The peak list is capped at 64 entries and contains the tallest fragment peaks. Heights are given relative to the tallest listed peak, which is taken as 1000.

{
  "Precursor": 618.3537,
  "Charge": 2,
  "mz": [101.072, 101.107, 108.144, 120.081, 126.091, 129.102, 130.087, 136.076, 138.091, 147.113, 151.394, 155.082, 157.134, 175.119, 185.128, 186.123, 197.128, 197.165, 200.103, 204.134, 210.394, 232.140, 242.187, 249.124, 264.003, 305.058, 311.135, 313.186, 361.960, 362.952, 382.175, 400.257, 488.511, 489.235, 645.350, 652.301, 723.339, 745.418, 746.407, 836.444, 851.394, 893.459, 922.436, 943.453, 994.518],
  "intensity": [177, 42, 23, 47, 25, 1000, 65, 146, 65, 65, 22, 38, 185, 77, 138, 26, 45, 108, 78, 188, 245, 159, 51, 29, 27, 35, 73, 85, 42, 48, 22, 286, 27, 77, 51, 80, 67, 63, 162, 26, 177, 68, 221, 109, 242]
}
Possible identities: {"KITFTGSTPVGK": "99%"}
Chemical formula: C56H94N14O17
Matched intensity: 46%
Bond coverage: 7 of 11
Protein match: Succinate-semialdehyde dehydrogenase [NADP(+)] (gabD, P94428)
Residues: 205-216
Species: Bacillus subtilis
Precursor neutral mass: 1234.693 Da
Stretches of unproven order: K1-I2, G6-T8, P9-V10
Ions assigned: 129.102 y1-H2O; 400.257 y4; 994.518 y10; 204.134 y2; 746.407 y8; 893.459 y9; 147.113 y1; 130.087 y1-NH3; 645.350 y7; 242.187 b2; 120.081 imm F; 101.107 a1; 836.444 b8; 186.123 y2-H2O

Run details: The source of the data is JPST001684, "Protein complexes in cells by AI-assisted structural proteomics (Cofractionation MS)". The material is from Bacillus subtilis subsp. subtilis str. 168. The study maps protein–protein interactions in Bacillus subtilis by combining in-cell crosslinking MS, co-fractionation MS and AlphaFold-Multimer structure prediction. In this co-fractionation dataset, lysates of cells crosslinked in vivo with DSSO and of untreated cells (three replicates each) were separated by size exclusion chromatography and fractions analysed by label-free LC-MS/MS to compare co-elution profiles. Sample details: strain: 168. Protein digestion was performed with trypsin. Instrument | Q Exactive.